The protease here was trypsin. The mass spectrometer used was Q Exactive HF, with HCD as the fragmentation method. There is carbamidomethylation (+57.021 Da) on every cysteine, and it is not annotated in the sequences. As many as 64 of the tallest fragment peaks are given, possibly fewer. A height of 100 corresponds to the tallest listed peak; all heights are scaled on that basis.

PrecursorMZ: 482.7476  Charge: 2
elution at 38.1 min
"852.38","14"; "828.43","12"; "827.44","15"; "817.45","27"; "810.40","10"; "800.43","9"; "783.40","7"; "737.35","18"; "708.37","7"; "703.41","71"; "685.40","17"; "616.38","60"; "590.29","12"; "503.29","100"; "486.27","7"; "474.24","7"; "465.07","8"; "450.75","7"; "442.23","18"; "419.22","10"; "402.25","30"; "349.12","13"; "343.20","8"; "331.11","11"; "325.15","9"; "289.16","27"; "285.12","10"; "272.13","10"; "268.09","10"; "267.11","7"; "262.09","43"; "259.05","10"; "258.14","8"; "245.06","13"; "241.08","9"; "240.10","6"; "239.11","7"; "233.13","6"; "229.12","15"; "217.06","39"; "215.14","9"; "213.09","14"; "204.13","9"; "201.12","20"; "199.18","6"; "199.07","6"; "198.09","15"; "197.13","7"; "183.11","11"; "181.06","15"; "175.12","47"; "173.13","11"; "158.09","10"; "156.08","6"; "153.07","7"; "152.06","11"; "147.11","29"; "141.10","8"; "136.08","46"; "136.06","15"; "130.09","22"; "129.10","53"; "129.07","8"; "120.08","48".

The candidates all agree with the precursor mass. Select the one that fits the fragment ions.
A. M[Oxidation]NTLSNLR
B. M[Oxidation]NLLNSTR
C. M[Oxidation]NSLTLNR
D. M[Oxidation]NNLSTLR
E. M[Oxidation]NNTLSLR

The answer is C. The b and y ions that match come to 5 for A, 4 for B, 9 for C, 4 for D and 4 for E.

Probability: 0.99
Fragment matches: 158.09 [y(1)-NH3]; 173.13 [internal SL-CO]; 175.12 [y(1)]; 183.11 [internal SL-H2O]; 197.13 [internal LT-H2O]; 198.09 [b(2)-CH4SO]; 201.12 [internal SL]; 215.14 [internal LT]; 245.06 [b(2)-NH3]; 262.09 [b(2)]; 272.13 [y(2)-NH3]; 285.12 [b(3)-CH4SO]; 289.16 [y(2)]; 331.11 [b(3)-H2O]; 343.20 [y(6)-H2O++]; 349.12 [b(3)]; 402.25 [y(3)]; 450.75 [parent-CH4SO++]; 474.24 [parent-NH3++]; 486.27 [y(4)-NH3]; 503.29 [y(4)]; 616.38 [y(5)]; 685.40 [y(6)-H2O]; 703.41 [y(6)]; 800.43 [y(7)-NH3]; 817.45 [y(7)]